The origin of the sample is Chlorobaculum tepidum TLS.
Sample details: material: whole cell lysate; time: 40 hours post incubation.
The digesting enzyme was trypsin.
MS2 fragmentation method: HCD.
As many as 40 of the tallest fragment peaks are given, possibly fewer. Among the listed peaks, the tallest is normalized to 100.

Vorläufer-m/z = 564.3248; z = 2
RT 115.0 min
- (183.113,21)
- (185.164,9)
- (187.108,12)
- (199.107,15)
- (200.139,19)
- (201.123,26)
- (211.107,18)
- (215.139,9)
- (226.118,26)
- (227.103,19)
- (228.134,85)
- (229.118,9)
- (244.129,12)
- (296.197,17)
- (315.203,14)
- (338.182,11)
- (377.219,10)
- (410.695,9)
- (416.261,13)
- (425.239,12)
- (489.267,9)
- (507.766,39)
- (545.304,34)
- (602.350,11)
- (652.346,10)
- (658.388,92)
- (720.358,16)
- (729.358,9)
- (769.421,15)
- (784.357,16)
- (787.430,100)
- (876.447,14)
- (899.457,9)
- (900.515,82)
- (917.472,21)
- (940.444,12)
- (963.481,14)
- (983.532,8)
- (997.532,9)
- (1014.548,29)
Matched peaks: 416.26 [y3 +QLR], 545.30 [y4 +E], 658.39 [y5 +L], 787.43 [y6 +E], 900.52 [y7 +I], 1014.55 [y8 +N], 228.13 [b2 +LN], 769.42 [y6-H2O], 997.53 [y8-NH3], 211.11 [b2-NH3], 200.14 [a2]
Candidate peptides:
* LNIELEQLR (high)
Mods: none; Elemental formula: C49H86N14O16; Precursor mass error: +0.4 ppm; Bond coverage: 6 of 8; Protein: Protein translocase subunit SecA (secA, Q8KD18); Organism: Chlorobaculum tepidum; Measured neutral mass: 1126.635 Da; Order not shown by the fragments: Q7-R9